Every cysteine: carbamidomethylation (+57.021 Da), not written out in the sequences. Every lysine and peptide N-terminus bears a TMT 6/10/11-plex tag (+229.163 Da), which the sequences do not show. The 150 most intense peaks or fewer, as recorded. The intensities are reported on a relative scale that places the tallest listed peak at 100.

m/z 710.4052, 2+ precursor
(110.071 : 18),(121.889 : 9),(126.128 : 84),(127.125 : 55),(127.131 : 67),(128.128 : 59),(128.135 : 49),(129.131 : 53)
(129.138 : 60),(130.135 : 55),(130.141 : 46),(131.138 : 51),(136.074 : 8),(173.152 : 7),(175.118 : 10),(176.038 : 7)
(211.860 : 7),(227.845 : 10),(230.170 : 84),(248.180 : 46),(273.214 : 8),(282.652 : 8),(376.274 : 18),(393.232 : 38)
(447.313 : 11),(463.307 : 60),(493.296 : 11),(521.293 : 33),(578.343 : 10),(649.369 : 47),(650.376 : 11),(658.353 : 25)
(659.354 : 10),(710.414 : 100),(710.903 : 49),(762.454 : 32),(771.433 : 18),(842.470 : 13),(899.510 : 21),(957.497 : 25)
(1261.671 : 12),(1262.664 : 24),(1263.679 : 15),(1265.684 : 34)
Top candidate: YQHLADSK - high
Mods: only the fixed ones; Calculated monoisotopic mass: 1418.7924 Da; Explained intensity: 74%; Cleavages seen: 7 of 7; Measured neutral mass: 1418.796 Da
Ion assignments: intact tag (230.170); tag reporter (126.128); tag reporter (127.131); y_2 (463.307); tag reporter (129.138); tag reporter (128.128); tag reporter (127.125); tag reporter (130.135); tag reporter (129.131); tag reporter (131.138); tag reporter (128.135); y_4 (649.369); tag reporter (130.141); b_1 (393.232); b_2 (521.293); y_5 (762.454); b_6 (957.497); b_3 (658.353); y_6 (899.510); y_1 (376.274); H immonium (110.071); b_4 (771.433); b_5 (842.470); a_2 (493.296); y_4 isotope (650.376); b_3 isotope (659.354); Y immonium (136.074)

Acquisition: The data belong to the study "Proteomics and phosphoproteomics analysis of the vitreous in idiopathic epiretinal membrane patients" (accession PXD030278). The sample was sourced from Homo sapiens. Sample details: material: vitreous humor. enzyme=trypsin. Mass spectrometer: Orbitrap Exploris 480. Fragmentation method: HCD.